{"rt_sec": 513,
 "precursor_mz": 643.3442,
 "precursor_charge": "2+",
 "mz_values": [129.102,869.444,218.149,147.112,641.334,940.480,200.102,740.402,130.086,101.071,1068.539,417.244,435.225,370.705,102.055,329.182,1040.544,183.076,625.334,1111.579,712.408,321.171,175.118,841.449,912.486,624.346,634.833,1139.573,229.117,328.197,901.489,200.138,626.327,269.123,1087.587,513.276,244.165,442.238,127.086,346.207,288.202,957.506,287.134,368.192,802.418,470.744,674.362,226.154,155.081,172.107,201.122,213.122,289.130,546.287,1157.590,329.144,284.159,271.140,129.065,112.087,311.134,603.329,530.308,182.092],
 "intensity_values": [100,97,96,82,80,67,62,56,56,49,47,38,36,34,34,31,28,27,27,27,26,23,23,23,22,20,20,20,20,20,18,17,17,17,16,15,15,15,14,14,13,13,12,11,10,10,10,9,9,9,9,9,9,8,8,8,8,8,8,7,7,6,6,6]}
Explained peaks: y1 147.112; y2 218.149; y3 346.207; y4 417.244; y5 546.287; b3 442.238; b4 513.276; b5 641.334; b5²⁺ 321.171; b6 740.402; b6²⁺ 370.705; b7 869.444; b7²⁺ 435.225; b8 940.480; b8²⁺ 470.744; b9 1068.539; b10 1139.573; y1-H2O 129.102; y1-NH3 130.086; y2-H2O 200.138; y2-NH3 201.122; y3-H2O 328.197; y3-NH3 329.182; a6 712.408; a7 841.449; a8 912.486; a9 1040.544; a10 1111.579; precursor-NH3²⁺ 634.833; AQ-CO internal 172.107; AQ internal 200.102; VE internal 229.117; AQA internal 271.140; EAQ-H2O internal 311.134; EAQ internal 329.144; imm(Q) 101.071; imm(E) 102.055; imm(R-NH3) 112.087
Likeliest peptide: (+57.02)-RVEAQVEAQAK
Certainty: 45%
Alternative assignments: RVE(+57.02)AQVEAQAK, 20%
The peaks do not settle the modification site.
Neutral mass: 1284.674 Da

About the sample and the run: Protein digestion was performed with trypsin. The instrument in this experiment was Q Exactive HF; ions were fragmented by HCD.